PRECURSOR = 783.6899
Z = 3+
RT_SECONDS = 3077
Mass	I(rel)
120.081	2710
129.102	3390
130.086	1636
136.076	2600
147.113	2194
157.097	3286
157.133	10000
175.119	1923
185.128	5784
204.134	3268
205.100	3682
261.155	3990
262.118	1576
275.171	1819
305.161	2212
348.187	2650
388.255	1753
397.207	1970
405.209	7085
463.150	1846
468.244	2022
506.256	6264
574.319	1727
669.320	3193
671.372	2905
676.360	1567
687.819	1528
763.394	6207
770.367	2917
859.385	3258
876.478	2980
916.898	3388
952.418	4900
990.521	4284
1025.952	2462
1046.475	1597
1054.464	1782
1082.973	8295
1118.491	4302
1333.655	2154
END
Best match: LAGGFADEVDRGDEFTYTGSGGK
Assignment confidence: very high, 99%
Mass error: -3.3 ppm
Matched intensity: 68%
Observed mass: 2348.048 Da
Stretches of unproven order: E8-D10, R11-D13, E14-F15
Peak assignments: {"imm(F)": 120.081, "y1-H2O": 129.102, "y1-NH3": 130.086, "imm(Y)": 136.076, "y1": 147.113, "a2": 157.133, "b2": 185.128, "y2": 204.134, "y3": 261.155, "internal-GGF": 262.118, "y4": 348.187, "y5": 405.209, "y6": 506.256, "y7": 669.320, "y13²⁺": 687.819, "y8": 770.367, "y16²⁺": 859.385, "y17²⁺": 916.898, "y18²⁺": 952.418, "y19²⁺": 1025.952, "y10": 1046.475, "y20²⁺": 1054.464, "y21²⁺": 1082.973, "y22²⁺": 1118.491}

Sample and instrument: Biological source: Homo sapiens. The sample: clinical group: histologically normal; time: adult; material: CD4+ T cells; extract: basic reversed-phase peptide fractionation; method: basic reversed-phase fractionation, LTQ Orbitrap Elite; fraction: 15. How were the ions fragmented? By HCD.